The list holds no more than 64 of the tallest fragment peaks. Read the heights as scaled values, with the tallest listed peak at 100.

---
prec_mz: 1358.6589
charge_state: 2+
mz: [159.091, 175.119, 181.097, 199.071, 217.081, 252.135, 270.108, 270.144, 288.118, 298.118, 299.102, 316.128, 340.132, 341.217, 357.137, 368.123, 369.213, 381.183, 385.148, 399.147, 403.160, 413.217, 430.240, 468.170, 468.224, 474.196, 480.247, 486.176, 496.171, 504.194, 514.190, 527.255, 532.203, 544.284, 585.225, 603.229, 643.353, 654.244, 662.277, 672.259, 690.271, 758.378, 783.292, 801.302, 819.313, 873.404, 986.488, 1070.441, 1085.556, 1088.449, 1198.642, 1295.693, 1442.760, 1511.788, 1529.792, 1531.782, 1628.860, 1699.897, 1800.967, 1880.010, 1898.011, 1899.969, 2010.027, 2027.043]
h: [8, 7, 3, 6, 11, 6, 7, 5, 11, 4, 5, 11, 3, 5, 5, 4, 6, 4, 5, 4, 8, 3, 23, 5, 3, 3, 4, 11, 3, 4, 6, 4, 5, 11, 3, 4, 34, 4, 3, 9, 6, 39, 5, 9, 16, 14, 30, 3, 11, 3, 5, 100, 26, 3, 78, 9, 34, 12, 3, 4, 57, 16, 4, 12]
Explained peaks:
* 175.119 = y1 +R
* 430.240 = y4 +PSA
* 544.284 = y5 +N
* 643.353 = y6 +V
* 758.378 = y7 +D
* 873.404 = y8 +D
* 986.488 = y9 +L
* 1085.556 = y10 +V
* 1198.642 = y11 +L
* 1295.693 = y12 +P
* 1442.760 = y13 +F
* 1529.792 = y14 +S
* 1628.860 = y15 +V
* 1699.897 = y16 +A
* 1898.011 = y18 +PT
* 2027.043 = y19 +E
* 217.081 = b2 +SE
* 288.118 = b3 +A
* 504.194 = b5 +SE
* 690.271 = b6 +W
* 819.313 = b7 +E
* 1088.449 = b10 +PTA
* 413.217 = y4-NH3
* 527.255 = y5-NH3
* 1511.788 = y14-H2O
* 2010.027 = y19-NH3
* 199.071 = b2-H2O
* 270.108 = b3-H2O
* 357.137 = b4-H2O
* 672.259 = b6-H2O
* 801.302 = b7-H2O
* 1070.441 = b10-H2O
* 662.277 = a6
* 252.135 = int. PTA-H2O
* 270.144 = int. PTA
* 298.118 = int. EW-H2O
* 316.128 = int. EW
* 369.213 = int. PTAV
* 385.148 = int. SEW-H2O
* 403.160 = int. SEW
* 474.196 = int. ASEW
* 532.203 = int. SEWE
* 159.091 = Imm-W
What it could be:
1. SEASEWEPTAVSFPLVLDDVNPSAR 0.99
Monoisotopic mass: 2715.3028 Da | Error: +0.2 ppm | Share of listed intensity explained: 86% | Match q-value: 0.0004 | Precursor neutral mass: 2715.303 Da | Order not fixed by the main ion series: S1-E2, S4-E5, P8-T9, P22-A24

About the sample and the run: The sample derives from Cricetulus griseus. Sample details: strain: CHO cells; material: cells; extract: membrane fraction. Digest: trypsin. Instrument used: Q Exactive HF. Multiply charged fragments may be listed at their singly charged m/z, since the data were charge-deconvoluted.